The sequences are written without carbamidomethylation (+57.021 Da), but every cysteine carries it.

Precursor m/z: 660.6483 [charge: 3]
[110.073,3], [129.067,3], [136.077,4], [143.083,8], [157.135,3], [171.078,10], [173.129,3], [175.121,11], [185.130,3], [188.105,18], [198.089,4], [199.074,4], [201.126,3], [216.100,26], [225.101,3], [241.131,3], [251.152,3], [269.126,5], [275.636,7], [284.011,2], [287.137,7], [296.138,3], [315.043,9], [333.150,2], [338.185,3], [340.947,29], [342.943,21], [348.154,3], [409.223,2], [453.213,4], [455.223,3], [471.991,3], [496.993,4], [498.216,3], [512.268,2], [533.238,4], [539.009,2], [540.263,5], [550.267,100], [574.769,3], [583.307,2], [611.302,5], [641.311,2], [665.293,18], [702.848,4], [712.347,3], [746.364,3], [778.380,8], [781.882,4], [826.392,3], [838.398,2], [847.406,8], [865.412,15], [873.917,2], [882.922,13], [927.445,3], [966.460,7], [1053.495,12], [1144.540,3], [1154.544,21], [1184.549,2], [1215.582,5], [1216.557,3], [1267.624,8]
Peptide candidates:
1. NTAMASHLTSTSLDPYDR: 99%
Elemental formula: C82H130N24O31S | Calculated mass: 1978.9055 Da | Error: +8.9 ppm | Share of listed intensity explained: 72% | Backbone bonds with an ion: 15 of 17 | From protein: RNA-binding protein 4 (RBM4, Q9BWF3) | Neutral mass: 1978.923 Da | Order not shown by the fragments: N1-T2, Y16-D17
Assignments:
- 110.07: H immonium
- 136.08: Y immonium
- 173.13: int. SL-28
- 175.12: y1
- 188.11: a2
- 198.09: b2-18
- 199.07: b2-17
- 201.13: int. SL
- 216.10: b2
- 225.10: int. SH
- 251.15: int. HL
- 269.13: b3-18
- 275.64: y4^2+
- 287.14: b3
- 296.14: int. ASH
- 333.15: y5^2+
- 338.19: int. SHL
- 348.15: b7-18^2+
- 409.22: int. ASHL
- 453.21: y3
- 455.22: b9-18^2+
- 533.24: y4-17
- 550.27: y4
- 665.29: y5
- 702.85: y12^2+
- 746.36: y13^2+
- 778.38: y6
- 781.88: y14^2+
- 826.39: b8
- 838.40: y15-18^2+
- 847.41: y15^2+
- 865.41: y7
- 873.92: y16-18^2+
- 882.92: y16^2+
- 927.45: b9
- 966.46: y8
- 1053.50: y9
- 1154.54: y10
- 1184.55: b12-18
- 1267.62: y11

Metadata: Sample: Homo sapiens. Precursor fragmentation: HCD.